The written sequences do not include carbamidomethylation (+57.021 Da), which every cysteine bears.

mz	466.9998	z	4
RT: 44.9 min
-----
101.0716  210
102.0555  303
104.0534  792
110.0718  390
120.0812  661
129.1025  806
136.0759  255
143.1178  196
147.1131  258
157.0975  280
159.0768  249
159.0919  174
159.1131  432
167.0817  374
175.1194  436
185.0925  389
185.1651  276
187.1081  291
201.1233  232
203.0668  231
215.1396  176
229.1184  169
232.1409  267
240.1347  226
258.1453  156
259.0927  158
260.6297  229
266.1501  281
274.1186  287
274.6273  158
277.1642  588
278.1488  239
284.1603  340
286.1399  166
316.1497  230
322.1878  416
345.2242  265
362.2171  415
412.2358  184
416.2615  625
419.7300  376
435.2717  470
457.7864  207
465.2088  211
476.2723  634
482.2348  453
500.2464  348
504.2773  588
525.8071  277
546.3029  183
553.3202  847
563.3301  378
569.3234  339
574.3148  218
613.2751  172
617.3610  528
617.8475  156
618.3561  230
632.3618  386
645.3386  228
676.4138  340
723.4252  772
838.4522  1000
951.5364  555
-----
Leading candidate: EKQNMPSVIDGIHALGR
Certainty: secure
PTMs: none
Molecular formula: C79H133N25O25S
Precursor error: +4.1 ppm
Observed mass: 1863.970 Da
Termini: one end was not made by the enzyme
Order not fixed by the main ion series: E1-K2, Q3-N4, G11-I12
Fragment annotation:
-----
101.0716  210 immonium Q
102.0555  303 a1
104.0534  792 immonium M
110.0718  390 immonium H
120.0812  661 ?
129.1025  806 ?
136.0759  255 ?
143.1178  196 ?
147.1131  258 ?
157.0975  280 ?
159.0768  249 ?
159.0919  174 ?
159.1131  432 SV-CO internal
167.0817  374 ?
175.1194  436 y1
185.0925  389 b3-NH3²⁺
185.1651  276 ?
187.1081  291 SV internal
201.1233  232 ID-CO internal
203.0668  231 ?
215.1396  176 ?
229.1184  169 ID internal
232.1409  267 y2
240.1347  226 b2-H2O
258.1453  156 b2
259.0927  158 ?
260.6297  229 ?
266.1501  281 PSV-H2O internal
274.1186  287 ?
274.6273  158 ?
277.1642  588 y5²⁺
278.1488  239 ?
284.1603  340 PSV internal
286.1399  166 IDG internal
316.1497  230 b5²⁺
322.1878  416 IHA internal
345.2242  265 y3
362.2171  415 y7²⁺
412.2358  184 y12³⁺
416.2615  625 y4
419.7300  376 y8²⁺
435.2717  470 IHAL internal
457.7864  207 ?
465.2088  211 ?
476.2723  634 y9²⁺
482.2348  453 b4-H2O
500.2464  348 b4
504.2773  588 ?
525.8071  277 y10²⁺
546.3029  183 ?
553.3202  847 y5
563.3301  378 ?
569.3234  339 y11²⁺
574.3148  218 ?
613.2751  172 b5-H2O
617.3610  528 ?
617.8475  156 y12²⁺
618.3561  230 ?
632.3618  386 ?
645.3386  228 ?
676.4138  340 ?
723.4252  772 y7
838.4522  1000 y8
951.5364  555 y9
-----

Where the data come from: Material from Actinia fragacea was analysed. Sample details: extract: SDT buffer protein extract, trypsin digest. Digested with trypsin. The measurements used Q Exactive HF as the mass spectrometer and HCD for fragmentation.